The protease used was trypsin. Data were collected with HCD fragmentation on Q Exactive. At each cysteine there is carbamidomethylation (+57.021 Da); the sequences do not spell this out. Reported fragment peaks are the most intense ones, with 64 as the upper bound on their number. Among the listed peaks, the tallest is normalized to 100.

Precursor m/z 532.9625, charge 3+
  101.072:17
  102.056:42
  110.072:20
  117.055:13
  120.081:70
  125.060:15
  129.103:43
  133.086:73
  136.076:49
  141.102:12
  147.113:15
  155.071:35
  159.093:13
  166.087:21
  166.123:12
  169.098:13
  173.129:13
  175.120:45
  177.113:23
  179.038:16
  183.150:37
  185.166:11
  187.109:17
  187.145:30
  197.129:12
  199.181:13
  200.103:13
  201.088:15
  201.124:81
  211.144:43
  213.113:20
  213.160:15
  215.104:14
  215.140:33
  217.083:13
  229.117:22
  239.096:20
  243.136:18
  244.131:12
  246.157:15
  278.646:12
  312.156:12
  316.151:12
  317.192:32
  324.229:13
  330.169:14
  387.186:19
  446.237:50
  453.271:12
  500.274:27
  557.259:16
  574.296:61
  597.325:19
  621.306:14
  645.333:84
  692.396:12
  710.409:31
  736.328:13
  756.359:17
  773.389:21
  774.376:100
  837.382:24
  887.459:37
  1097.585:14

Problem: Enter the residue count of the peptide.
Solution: 15 residues long.

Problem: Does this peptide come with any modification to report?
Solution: Modifications to report: none.

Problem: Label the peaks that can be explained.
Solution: y1+ +R = 175.120, y2+ +A = 246.157, y3+ +A = 317.192, y4+ +E = 446.237, y5+ +Q = 574.296, y6+ +A = 645.333, y7+ +E = 774.376, y8+ +I = 887.459, b2+ +LT = 215.140, b3+ +D = 330.169, b5+ +VA = 500.274, b6+ +P = 597.325, b7+ +L = 710.409, y5-H2O++ = 278.646, y7-H2O+ = 756.359, b2-H2O+ = 197.129, b3-H2O+ = 312.156, b7-H2O+ = 692.396, a2+ = 187.145, internal AP-CO = 141.102, internal AP = 169.098, internal PL-CO = 183.150, internal DV-CO = 187.109, internal AQ = 200.103, internal EA = 201.088, internal PL = 211.144, internal DV = 215.104, internal TD = 217.083, internal IE = 243.136, internal TDV = 316.151, internal PLI = 324.229, internal TDVA = 387.186, internal PLIE = 453.271, Q immonium = 101.072, E immonium = 102.056

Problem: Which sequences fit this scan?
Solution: LTDVAPLIEAQEAAR - 0.99